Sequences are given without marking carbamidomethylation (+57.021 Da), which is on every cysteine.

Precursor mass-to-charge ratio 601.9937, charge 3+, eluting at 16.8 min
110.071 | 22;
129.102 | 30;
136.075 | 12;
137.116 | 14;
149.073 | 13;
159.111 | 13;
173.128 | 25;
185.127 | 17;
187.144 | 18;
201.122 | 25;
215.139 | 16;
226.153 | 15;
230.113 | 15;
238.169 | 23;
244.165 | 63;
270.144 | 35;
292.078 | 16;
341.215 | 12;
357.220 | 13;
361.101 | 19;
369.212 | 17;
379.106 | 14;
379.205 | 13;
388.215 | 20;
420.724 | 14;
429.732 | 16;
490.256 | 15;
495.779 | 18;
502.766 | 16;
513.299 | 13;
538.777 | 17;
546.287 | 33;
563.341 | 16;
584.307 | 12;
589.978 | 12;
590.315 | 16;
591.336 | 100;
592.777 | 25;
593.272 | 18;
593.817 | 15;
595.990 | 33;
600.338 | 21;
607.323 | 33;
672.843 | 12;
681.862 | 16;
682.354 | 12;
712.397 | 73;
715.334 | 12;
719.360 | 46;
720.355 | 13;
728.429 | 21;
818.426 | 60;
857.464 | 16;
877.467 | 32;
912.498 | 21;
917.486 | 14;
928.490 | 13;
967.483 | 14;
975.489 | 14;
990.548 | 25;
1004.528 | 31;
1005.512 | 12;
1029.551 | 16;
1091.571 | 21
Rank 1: ISRPHPSTAESKAPTPK (0.99)
PTMs: none
Calculated mass: 1802.9639 Da
Mass error: -2.6 ppm
Bond coverage: 9 of 16
Source protein: La-related protein 4 (LARP4, Q71RC2)
Organism: Homo sapiens
Observed mass: 1802.959 Da
Order not fixed by the main ion series: I1-S2, P4-H5, P6-S7, T8-A9, S11-K12, P14-T15, P16-K17
Peak identities:
  110.071 immonium H
  129.102 y1-H2O
  173.128 a2
  201.122 b2
  226.153 y2-H2O
  244.165 y2
  270.144 int(APT)
  357.220 b3
  379.205 b7-H2O^2+
  388.215 b7^2+
  420.724 y8-NH3^2+
  429.732 b8-H2O^2+
  513.299 y5
  538.777 b10^2+
  563.341 a5
  591.336 b5
  595.990 parent-H2O^3+
  607.323 y12^2+
  672.843 b13-H2O^2+
  681.862 b13^2+
  728.429 y7
  857.464 y8
  1029.551 y10

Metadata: This one is from Homo sapiens. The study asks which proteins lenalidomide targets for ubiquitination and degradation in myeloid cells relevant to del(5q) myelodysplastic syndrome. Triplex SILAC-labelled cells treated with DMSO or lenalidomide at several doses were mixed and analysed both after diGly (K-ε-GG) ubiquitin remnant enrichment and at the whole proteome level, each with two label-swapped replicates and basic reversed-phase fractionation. The sample: extract: whole proteome; method: triplex SILAC (light/medium/heavy), basic reversed-phase fractionation, Q Exactive; silac mix: light lenalidomide 1 uM, medium lenalidomide 10 uM, heavy DMSO; fraction: 17. Protease: trypsin. Precursors were fragmented using HCD.